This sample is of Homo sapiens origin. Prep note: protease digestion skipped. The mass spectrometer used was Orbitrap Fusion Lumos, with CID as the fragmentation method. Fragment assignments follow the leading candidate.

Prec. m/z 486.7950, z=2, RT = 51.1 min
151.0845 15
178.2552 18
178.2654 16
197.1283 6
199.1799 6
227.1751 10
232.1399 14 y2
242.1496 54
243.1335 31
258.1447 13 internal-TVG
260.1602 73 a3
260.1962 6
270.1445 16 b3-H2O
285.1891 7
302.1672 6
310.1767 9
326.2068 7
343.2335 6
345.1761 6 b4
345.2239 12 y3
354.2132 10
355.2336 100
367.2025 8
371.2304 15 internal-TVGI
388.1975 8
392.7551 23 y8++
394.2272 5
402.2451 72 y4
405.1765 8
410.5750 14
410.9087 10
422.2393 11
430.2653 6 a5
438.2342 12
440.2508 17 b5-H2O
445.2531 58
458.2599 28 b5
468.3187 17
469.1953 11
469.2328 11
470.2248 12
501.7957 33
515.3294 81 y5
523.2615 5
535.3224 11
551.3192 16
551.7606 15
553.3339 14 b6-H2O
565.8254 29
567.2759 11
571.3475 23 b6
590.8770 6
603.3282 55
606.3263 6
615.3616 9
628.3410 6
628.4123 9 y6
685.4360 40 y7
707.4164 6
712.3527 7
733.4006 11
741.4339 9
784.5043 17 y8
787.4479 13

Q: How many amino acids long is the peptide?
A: The peptide is 10 residues long.

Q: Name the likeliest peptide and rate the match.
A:
1. STVGIIGLGR | 99%

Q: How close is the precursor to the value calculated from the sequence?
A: The computed m/z is 486.7955; the error is therefore -1.0 ppm.

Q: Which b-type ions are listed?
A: b4, b5 and b6.

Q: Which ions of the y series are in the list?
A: y2, y3, y4, y5, y6, y7 and y8.

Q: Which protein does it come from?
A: Glyoxylate reductase/hydroxypyruvate reductase (GRHPR, Q9UBQ7), residues 154 to 163.